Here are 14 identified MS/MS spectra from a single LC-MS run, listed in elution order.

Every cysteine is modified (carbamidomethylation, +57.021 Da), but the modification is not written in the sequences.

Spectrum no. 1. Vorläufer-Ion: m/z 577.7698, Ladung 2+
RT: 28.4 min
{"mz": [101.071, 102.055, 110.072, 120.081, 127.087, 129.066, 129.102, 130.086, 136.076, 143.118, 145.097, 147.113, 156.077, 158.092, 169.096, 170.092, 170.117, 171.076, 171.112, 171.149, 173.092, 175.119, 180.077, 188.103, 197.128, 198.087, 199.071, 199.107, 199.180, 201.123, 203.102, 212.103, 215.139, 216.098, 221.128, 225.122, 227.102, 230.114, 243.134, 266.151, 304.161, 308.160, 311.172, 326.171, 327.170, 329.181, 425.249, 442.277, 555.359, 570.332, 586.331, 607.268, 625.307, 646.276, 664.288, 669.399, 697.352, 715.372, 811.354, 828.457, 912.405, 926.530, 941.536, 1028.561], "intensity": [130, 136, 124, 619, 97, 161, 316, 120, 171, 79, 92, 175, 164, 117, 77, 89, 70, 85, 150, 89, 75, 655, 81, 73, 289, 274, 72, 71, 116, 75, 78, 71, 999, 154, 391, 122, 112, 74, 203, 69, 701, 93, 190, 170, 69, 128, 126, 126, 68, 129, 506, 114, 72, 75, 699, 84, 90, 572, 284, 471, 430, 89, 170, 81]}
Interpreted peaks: 215.14 (a2), 304.16 (y2), 664.29 (y6), 175.12 (y1), 120.08 (imm. F), 912.41 (y8), 811.35 (y7), 243.13 (b2), 326.17 (b3-H2O), 102.06 (a1), 225.12 (b2-H2O), 158.09 (y1-NH3), 607.27 (y5), 646.28 (y6-H2O)
Assignment: EITFGTSDER, probability 99%

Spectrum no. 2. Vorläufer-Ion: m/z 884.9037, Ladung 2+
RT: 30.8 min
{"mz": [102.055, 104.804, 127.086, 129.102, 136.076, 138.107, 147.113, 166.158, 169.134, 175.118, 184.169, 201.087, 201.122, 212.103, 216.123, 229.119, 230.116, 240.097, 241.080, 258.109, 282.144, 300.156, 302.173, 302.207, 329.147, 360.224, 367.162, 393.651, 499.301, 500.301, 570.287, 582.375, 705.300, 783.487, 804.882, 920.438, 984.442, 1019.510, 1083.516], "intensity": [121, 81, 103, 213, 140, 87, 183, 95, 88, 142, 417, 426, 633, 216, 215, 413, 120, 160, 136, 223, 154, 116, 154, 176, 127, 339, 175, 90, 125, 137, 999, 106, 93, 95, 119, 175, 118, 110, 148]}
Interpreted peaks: 201.12 (a2), 229.12 (b2), 360.22 (y4), 129.10 (y1-H2O), 147.11 (y1), 282.14 (b3-H2O), 1083.52 (y10), 329.15 (int. AEQ), 102.06 (a1), 984.44 (y9), 300.16 (b3), 1019.51 (y10-CH4SO)
Assignment: EVAEQEVSDQM(+15.99)FAAAK, probability 90%

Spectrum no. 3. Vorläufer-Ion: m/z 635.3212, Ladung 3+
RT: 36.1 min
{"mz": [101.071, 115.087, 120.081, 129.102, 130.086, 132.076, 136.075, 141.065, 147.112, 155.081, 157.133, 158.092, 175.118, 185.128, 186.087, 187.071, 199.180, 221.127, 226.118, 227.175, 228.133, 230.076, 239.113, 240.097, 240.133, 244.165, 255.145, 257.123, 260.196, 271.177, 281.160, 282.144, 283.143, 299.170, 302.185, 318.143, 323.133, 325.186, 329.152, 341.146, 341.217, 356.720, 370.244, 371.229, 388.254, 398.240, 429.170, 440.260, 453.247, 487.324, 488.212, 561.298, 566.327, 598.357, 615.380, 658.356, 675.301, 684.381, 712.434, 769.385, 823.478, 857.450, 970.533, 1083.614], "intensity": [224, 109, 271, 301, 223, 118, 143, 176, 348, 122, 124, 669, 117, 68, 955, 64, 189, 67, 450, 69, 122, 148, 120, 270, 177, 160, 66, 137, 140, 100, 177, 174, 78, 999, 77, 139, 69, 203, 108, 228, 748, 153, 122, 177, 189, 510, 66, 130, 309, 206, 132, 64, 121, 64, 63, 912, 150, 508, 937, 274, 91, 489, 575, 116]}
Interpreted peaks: 712.43 (y6), 147.11 (y1), 453.25 (int. QPQV), 129.10 (y1-H2O), 120.08 (imm. F), 240.10 (b2-NH3), 341.15 (b3-NH3), 101.07 (a1), 130.09 (y1-NH3), 487.32 (y4), 325.19 (int. PQV), 388.25 (y3), 371.23 (y3-NH3), 244.17 (y4²⁺), 356.72 (y6²⁺), 675.30 (b6-H2O), 260.20 (y2), 257.12 (b2), 488.21 (b4-NH3), 370.24 (y3-H2O), 566.33 (int. PQVQI), 239.11 (b2-H2O), 429.17 (int. ADNQ), 598.36 (y5-NH3), 615.38 (y5)
Assignment: QQTFSTAADNQPQVQIK, probability 90%
Further peaks fit a co-eluting peptide: NAIIAQPYGPPK (2+), giving 186.09 (b2), 299.17 (b3), 341.22 (y3), 398.24 (y4), 561.30 (y5), 658.36 (y6), 857.45 (y8), 970.53 (y9), 1083.61 (y10)

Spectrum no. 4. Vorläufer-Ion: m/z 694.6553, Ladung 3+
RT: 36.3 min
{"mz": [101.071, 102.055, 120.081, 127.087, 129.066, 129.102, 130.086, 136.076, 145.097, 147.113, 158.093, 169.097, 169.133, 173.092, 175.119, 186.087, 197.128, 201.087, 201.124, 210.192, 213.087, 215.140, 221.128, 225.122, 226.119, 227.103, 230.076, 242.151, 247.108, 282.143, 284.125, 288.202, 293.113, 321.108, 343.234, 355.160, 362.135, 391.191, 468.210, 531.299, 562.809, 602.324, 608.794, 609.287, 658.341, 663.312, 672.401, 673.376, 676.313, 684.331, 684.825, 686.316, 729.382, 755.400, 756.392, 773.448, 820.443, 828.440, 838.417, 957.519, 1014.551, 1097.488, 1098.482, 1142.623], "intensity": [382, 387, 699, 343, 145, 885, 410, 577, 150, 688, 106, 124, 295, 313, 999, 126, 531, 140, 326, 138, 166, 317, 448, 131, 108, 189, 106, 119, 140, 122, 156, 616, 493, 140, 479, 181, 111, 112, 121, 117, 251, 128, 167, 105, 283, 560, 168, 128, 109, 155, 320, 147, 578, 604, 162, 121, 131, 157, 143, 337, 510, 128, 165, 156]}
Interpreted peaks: 129.10 (y1-H2O), 147.11 (y1), 729.38 (y7), 343.23 (y3), 130.09 (y1-NH3), 102.06 (imm. E), 101.07 (imm. Q), 201.12 (b2), 658.34 (y6), 828.44 (y8)
Assignment: LSDNPDEEPEQVAEGEPVK, probability 90%

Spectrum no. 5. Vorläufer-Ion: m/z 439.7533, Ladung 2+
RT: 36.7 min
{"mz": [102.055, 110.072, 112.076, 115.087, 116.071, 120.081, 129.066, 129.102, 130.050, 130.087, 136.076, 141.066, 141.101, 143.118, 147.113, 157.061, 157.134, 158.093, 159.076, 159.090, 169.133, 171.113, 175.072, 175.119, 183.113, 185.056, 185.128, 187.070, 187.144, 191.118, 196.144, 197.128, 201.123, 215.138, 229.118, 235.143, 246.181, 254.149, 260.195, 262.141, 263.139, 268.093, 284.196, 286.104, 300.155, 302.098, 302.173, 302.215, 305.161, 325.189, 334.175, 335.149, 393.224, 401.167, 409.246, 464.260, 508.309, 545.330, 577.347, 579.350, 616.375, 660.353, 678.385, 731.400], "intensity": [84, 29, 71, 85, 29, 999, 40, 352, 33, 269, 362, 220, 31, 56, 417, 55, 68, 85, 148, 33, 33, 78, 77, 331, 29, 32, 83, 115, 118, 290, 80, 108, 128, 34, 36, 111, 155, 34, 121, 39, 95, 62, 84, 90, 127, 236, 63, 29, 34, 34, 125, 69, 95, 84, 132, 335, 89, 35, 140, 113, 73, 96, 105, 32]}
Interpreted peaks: 147.11 (y1), 136.08 (imm. Y), 129.10 (y1-H2O), 130.09 (y1-NH3), 246.18 (y2), 159.08 (a2), 409.25 (y3), 300.16 (b3), 334.18 (int. AVY), 187.07 (b2), 579.35 (y5), 508.31 (y4), 284.20 (int. LAV)
Assignment: ADLAVYVK, probability 99%

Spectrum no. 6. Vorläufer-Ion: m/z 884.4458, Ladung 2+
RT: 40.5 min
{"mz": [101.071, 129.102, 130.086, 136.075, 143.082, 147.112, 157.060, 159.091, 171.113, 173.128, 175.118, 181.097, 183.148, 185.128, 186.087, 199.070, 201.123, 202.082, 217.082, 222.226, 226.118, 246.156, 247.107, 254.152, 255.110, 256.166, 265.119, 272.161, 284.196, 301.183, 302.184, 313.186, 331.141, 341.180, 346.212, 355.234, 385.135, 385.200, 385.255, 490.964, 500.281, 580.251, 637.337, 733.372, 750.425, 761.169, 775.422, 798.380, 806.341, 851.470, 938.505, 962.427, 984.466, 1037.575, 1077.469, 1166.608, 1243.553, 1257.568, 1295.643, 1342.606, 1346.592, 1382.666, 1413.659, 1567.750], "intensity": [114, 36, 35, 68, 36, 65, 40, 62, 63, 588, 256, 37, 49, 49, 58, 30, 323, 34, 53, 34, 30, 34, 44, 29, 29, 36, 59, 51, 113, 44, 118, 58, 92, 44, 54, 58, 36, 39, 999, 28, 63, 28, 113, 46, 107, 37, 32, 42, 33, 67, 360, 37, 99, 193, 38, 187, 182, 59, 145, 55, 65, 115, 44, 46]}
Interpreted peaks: 175.12 (y1), 1243.55 (y13), 284.20 (b3), 984.47 (y10), 136.08 (imm. Y), 171.11 (b2), 355.23 (b4), 1342.61 (y14), 1413.66 (y15), 798.38 (y8)
Assignment: AVIAAVGSDSVGASSSAYR, probability 90%

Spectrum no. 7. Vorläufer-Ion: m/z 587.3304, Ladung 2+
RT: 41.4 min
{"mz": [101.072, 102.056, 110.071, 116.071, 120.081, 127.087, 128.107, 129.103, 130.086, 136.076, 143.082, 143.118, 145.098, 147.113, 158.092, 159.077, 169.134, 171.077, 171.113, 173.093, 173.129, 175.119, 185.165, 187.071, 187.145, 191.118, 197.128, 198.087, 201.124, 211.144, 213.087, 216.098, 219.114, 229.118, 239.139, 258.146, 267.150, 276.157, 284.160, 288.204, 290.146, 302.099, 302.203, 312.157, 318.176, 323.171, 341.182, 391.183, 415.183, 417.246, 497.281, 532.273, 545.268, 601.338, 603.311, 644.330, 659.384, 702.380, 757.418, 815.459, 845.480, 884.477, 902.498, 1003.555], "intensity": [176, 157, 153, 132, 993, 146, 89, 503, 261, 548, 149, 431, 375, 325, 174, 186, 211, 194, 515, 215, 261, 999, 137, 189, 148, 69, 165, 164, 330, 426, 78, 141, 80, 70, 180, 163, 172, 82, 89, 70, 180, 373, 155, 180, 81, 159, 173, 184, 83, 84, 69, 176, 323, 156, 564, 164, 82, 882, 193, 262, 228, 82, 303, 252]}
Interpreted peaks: 175.12 (y1), 702.38 (y6), 603.31 (y5), 171.11 (b2), 143.12 (a2), 902.50 (y8), 815.46 (y7), 290.15 (y2), 532.27 (y4), 158.09 (y1-NH3), 341.18 (b4-H2O), 102.06 (imm. E), 884.48 (y8-H2O)
Assignment: VATSIVAIEDR, probability 99%

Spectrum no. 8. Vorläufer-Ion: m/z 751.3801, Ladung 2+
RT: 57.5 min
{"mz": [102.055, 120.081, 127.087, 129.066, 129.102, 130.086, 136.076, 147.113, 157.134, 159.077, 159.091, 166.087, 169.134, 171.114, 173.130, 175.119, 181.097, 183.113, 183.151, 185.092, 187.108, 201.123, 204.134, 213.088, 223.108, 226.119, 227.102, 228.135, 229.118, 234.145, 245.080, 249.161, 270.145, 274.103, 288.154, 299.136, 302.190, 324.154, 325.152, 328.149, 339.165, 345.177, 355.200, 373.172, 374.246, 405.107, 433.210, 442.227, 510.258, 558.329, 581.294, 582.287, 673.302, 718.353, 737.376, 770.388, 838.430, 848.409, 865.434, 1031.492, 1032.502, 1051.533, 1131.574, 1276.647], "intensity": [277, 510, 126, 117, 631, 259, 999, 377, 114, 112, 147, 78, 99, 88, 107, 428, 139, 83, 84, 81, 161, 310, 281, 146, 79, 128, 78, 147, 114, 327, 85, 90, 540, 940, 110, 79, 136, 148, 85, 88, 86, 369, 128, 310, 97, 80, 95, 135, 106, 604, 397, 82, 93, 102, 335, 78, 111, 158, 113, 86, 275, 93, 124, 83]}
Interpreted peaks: 136.08 (imm. Y), 129.10 (y1-H2O), 270.15 (b3-H2O), 120.08 (imm. F), 581.29 (y5), 147.11 (y1), 345.18 (y3-H2O), 737.38 (y7), 234.15 (y2), 102.06 (imm. E), 130.09 (y1-NH3), 848.41 (y8-NH3), 228.14 (int. GVA), 865.43 (y8), 288.15 (b3), 510.26 (y4), 433.21 (b4-H2O), 1051.53 (y10)
Assignment: SSLYSVQGVAFESK, probability 90%; SLSYSVQGVAFESK, probability 10%
The order of two neighbouring residues is in doubt.

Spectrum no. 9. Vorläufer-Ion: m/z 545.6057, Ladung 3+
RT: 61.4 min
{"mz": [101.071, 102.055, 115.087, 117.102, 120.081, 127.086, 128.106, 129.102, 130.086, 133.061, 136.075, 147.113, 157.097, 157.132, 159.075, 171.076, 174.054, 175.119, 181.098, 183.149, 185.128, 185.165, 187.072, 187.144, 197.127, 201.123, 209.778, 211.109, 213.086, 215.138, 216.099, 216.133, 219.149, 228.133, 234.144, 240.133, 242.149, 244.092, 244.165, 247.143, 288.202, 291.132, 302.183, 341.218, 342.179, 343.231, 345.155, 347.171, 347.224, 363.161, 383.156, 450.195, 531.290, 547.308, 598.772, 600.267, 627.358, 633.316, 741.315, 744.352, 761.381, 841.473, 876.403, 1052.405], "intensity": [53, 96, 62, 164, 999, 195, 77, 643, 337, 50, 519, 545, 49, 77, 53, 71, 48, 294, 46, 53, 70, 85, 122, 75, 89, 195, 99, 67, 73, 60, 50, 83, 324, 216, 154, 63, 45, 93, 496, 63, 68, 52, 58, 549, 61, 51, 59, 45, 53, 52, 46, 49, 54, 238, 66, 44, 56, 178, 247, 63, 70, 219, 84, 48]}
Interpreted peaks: 120.08 (imm. F), 129.10 (y1-H2O), 147.11 (y1), 244.17 (y2), 130.09 (y1-NH3), 633.32 (y7), 187.07 (b2), 244.09 (b3), 876.40 (y9), 761.38 (y8), 744.35 (y8-NH3), 101.07 (imm. Q), 159.08 (a2), 216.10 (a3)
Assignment: ADGFIAALDQSGGSTPK, probability 90%

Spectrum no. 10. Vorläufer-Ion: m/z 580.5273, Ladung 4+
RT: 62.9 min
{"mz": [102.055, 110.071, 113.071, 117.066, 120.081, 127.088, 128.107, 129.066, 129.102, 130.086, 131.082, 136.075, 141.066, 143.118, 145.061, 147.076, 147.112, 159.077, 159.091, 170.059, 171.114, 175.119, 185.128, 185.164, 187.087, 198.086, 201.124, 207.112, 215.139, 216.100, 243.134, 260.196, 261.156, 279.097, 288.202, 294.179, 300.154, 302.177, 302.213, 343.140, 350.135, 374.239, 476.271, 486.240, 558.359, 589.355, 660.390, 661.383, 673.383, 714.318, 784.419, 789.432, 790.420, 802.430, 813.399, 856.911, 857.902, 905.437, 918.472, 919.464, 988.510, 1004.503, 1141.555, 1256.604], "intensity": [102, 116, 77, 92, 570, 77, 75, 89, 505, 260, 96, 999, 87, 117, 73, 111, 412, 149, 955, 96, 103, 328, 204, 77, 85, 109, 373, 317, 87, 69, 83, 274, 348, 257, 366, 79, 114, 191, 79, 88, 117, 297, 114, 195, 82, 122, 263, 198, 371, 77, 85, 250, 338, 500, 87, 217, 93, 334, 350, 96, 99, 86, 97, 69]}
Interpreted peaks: 136.08 (imm. Y), 288.20 (y2), 790.42 (y6), 905.44 (y7), 175.12 (y1), 856.91 (y15²⁺), 661.38 (y5), 350.14 (int. AYD), 110.07 (imm. H), 198.09 (b3-H2O), 102.06 (imm. E), 1141.56 (y9), 117.07 (a2), 813.40 (y14²⁺), 1004.50 (y8), 145.06 (b2), 216.10 (b3), 1256.60 (y10)
Assignment: GSAYDLSGPSKDHVDELMEIR, probability 99%

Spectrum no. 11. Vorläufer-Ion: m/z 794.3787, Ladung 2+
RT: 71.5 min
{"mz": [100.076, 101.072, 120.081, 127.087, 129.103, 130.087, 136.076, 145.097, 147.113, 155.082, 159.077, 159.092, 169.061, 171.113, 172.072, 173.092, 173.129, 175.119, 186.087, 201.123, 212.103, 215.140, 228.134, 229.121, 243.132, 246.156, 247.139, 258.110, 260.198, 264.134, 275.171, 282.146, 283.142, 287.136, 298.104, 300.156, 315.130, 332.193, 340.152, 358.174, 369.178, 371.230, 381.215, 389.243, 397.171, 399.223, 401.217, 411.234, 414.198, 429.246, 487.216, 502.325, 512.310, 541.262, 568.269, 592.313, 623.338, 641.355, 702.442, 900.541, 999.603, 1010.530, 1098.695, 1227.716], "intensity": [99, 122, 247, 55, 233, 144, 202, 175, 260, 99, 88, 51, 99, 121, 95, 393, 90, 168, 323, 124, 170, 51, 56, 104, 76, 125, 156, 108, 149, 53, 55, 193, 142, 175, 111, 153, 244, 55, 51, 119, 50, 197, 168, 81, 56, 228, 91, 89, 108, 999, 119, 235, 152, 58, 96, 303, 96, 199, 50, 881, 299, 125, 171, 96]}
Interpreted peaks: 429.25 (y5), 186.09 (int. GGA), 592.31 (y6), 147.11 (y1), 120.08 (imm. F), 129.10 (y1-H2O), 136.08 (imm. Y), 212.10 (int. PGG), 130.09 (y1-NH3), 283.14 (int. PGGA), 1010.53 (y10), 201.12 (y2-NH3), 172.07 (b2), 275.17 (y3), 332.19 (y4)
Assignment: GNDSGFGFTIYPGGAK, probability 90%

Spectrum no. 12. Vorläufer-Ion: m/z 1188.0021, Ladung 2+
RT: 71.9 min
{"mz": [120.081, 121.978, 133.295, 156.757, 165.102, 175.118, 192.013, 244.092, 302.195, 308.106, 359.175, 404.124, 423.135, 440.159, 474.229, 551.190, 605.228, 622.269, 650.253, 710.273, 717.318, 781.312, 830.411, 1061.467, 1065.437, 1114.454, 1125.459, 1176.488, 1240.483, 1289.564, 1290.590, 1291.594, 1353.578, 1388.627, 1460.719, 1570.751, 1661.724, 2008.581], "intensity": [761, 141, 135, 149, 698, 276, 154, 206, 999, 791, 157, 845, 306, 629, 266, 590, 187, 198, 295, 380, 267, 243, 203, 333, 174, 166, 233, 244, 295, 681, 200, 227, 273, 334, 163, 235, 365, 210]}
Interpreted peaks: 404.12 (int. CDQ), 308.11 (b2), 120.08 (imm. F), 551.19 (b4), 710.27 (y6), 1061.47 (y10-CH4SO), 423.14 (b3), 650.25 (b5), 1240.48 (y11), 175.12 (y1), 1353.58 (y12), 717.32 (y7-CH4SO), 474.23 (y4-CH4SO), 1176.49 (y11-CH4SO), 781.31 (y7), 1125.46 (y10), 244.09 (int. AGD), 1114.45 (y20²⁺)
Assignment: FCDQVSDAVLDACIAGDEM(+15.99)SR, probability 99%

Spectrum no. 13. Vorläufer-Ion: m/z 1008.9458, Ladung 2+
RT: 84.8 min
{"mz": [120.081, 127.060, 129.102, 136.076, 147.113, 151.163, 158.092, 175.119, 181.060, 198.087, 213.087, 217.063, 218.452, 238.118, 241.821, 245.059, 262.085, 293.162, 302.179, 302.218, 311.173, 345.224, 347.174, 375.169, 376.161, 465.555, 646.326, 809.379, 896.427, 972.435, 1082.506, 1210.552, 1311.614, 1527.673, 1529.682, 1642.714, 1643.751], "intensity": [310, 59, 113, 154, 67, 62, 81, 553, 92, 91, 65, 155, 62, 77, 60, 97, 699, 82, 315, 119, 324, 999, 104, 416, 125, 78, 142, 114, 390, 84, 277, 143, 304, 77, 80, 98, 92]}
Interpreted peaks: 345.22 (y3), 262.09 (b2), 175.12 (y1), 375.17 (b3), 896.43 (y7), 311.17 (b3-CH4SO), 1311.61 (y10), 1082.51 (y8), 136.08 (imm. Y), 1210.55 (y9), 646.33 (y5), 809.38 (y6), 347.17 (a3), 1642.71 (y13), 245.06 (b2-NH3), 198.09 (b2-CH4SO), 158.09 (y1-NH3), 1527.67 (y12)
Assignment: M(+15.99)NIDTDTQWSYWDGLR, probability 99%

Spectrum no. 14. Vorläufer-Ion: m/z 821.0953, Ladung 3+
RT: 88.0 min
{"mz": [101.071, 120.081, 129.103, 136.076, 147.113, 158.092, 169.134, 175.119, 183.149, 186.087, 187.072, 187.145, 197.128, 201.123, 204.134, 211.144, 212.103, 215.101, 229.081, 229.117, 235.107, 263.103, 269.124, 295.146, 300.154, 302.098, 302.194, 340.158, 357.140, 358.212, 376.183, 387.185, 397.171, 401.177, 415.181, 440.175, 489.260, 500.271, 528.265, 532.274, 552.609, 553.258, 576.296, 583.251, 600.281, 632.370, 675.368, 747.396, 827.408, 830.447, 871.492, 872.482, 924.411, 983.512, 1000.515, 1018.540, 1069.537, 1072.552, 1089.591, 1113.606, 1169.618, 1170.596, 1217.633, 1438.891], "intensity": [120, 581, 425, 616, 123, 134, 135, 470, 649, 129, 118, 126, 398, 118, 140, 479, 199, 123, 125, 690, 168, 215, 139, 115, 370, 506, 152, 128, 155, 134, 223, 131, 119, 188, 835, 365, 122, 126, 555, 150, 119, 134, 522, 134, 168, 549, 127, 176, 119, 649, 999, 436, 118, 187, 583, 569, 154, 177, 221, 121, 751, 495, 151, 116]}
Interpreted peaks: 136.08 (imm. Y), 1018.54 (y10), 632.37 (y6), 175.12 (y1), 1089.59 (y11), 1072.55 (y11-NH3), 747.40 (y7), 600.28 (b5), 1217.63 (y12), 158.09 (y1-NH3), 583.25 (b5-NH3), 101.07 (a1)
Assignment: QNTQQPGYTLLQAGTLDSTIVGR, probability 90%

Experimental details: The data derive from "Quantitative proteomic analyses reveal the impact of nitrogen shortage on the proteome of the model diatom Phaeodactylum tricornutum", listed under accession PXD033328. The sample comes from Phaeodactylum tricornutum. Protease: trypsin. Measured on Q Exactive HF (HCD).